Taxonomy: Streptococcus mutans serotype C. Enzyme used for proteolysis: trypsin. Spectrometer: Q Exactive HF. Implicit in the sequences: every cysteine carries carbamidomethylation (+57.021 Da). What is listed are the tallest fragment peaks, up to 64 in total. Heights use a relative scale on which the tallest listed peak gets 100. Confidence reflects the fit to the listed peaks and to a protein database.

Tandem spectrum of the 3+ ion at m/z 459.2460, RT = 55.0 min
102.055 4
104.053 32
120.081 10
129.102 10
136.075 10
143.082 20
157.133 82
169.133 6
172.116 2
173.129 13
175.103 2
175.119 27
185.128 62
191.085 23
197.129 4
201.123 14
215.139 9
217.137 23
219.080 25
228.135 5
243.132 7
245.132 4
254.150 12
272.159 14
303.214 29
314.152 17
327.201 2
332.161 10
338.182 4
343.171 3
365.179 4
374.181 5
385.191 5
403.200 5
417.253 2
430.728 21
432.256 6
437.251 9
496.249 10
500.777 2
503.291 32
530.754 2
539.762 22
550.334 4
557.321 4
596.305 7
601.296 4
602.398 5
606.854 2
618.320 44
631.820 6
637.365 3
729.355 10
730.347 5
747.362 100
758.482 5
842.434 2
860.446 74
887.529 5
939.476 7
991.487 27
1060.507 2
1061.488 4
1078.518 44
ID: IALSMIEDAEKR
Confidence: near certain, 99%
Chemical formula: C58H102N16O20S
Theoretical neutral mass: 1374.7177 Da
Error: -1.1 ppm
Share of listed intensity explained: 86%
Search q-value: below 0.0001
Species: Streptococcus mutans
Order taken from the database: none
Fragment assignments:
102.055	immonium E
104.053	immonium M
157.133	a2+
173.129	LS-CO internal
175.119	y1+
185.128	b2+
191.085	SM-CO internal
201.123	LS internal
215.139	IE-CO internal
217.137	MI-CO internal
219.080	SM internal
243.132	IE internal
245.132	MI internal
254.150	ALS-H2O internal
272.159	ALS internal
303.214	y2+
314.152	LSM-H2O internal
332.161	LSM internal
365.179	y6-H2O++
374.181	y6++
403.200	ALSM internal
430.728	y7++
432.256	y3+
496.249	y8++
503.291	y4+
530.754	y9-H2O++
539.762	y9++
596.305	y10++
601.296	y5-NH3+
618.320	y5+
631.820	y11++
729.355	y6-H2O+
747.362	y6+
842.434	y7-H2O+
860.446	y7+
991.487	y8+
1060.507	y9-H2O+
1061.488	y9-NH3+
1078.518	y9+